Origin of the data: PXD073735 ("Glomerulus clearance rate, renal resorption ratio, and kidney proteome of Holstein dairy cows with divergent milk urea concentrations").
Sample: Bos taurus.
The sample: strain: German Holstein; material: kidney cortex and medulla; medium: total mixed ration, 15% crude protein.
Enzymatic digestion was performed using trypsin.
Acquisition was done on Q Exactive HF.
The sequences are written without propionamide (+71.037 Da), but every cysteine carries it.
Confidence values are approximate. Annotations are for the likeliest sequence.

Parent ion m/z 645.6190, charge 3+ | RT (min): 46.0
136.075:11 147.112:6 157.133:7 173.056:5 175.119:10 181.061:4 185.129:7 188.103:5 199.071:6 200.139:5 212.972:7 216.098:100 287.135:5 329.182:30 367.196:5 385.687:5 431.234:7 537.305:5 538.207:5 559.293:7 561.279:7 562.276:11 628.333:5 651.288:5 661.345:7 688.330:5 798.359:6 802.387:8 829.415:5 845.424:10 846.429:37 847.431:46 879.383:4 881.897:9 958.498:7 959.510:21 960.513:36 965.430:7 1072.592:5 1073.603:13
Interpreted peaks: 175.119 y1 | 431.234 y4 | 559.293 y5 | 688.330 y6 | 802.387 y7 | 965.430 y8 | 881.897 y14++ | 173.056 b2 | 136.075 Imm-Y
Top candidate: GDPECHLFYNEQQGAR (good, 90%)
Chemical formula: C82H119N25O28S
Monoisotopic mass: 1933.8377 Da
Explained intensity: 14%
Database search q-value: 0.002
From protein: Insulin-like growth factor-binding protein 2 (IGFBP2, P13384)
Location: 294-309
Protein's organism: Bos taurus
Observed mass: 1933.835 Da
Stretches of unproven order: G1-D2, P3-F8, Q13-A15